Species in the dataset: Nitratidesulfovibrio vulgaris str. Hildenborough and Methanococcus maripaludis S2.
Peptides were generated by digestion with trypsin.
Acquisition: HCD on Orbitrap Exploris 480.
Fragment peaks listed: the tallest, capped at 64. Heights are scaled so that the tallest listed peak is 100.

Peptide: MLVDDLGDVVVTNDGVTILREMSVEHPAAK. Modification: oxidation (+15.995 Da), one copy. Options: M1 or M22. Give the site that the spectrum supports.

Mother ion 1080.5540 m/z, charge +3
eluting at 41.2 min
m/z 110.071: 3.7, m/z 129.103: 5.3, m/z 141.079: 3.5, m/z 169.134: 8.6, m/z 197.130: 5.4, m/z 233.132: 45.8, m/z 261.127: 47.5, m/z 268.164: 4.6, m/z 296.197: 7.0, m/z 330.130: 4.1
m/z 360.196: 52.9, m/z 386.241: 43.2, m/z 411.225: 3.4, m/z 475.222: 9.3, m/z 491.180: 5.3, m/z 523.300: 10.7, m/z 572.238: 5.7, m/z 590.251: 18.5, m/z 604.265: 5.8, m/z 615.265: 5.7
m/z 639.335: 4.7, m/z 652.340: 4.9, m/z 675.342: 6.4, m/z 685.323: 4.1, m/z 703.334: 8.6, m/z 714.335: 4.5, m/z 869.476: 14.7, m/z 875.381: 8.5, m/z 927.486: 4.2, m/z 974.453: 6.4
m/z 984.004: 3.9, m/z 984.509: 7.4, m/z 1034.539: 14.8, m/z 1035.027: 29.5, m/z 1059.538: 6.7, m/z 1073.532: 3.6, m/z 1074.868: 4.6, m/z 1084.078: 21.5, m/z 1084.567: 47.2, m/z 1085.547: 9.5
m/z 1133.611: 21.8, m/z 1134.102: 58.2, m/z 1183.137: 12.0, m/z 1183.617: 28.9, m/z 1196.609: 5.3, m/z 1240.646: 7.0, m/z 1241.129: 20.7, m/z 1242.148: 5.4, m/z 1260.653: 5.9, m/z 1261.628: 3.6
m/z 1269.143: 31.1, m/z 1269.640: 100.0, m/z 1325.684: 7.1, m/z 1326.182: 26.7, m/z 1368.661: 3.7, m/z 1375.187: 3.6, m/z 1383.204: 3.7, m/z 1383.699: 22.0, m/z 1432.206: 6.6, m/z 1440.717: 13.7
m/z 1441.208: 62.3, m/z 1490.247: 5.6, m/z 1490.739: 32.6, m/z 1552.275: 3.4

Position of the modification: M1. Written out: M[Oxidation]LVDDLGDVVVTNDGVTILREMSVEHPAAK. M1, not M22, is consistent with b2 at 261.127, b3 at 360.196 and y24++ at 1269.143.

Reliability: very strong, 99%
Peak assignments: y4 386.241, y5 523.300, y6 652.340, y16++ 869.476, y18++ 984.004, y19++ 1034.539, y20++ 1084.078, y21++ 1133.611, y22++ 1183.137, y23++ 1240.646, y24++ 1269.143, y25++ 1325.684, y26++ 1383.204, y27++ 1440.717, y28++ 1490.247, b2 261.127, b3 360.196, b4 475.222, b5 590.251, b6 703.334, b8 875.381, b9 974.453, b10 1073.532, y1-H2O 129.103, y12-H2O++ 675.342, y24-NH3++ 1260.653, y27-NH3++ 1432.206, b2-CH4SO 197.130, b3-CH4SO 296.197, b4-CH4SO 411.225, b5-H2O 572.238, b6-CH4SO 639.335, b6-H2O 685.323, a2 233.132, parent-NH3+++ 1074.868, int VDD 330.130, immonium H 110.071, y18++ 13C 984.509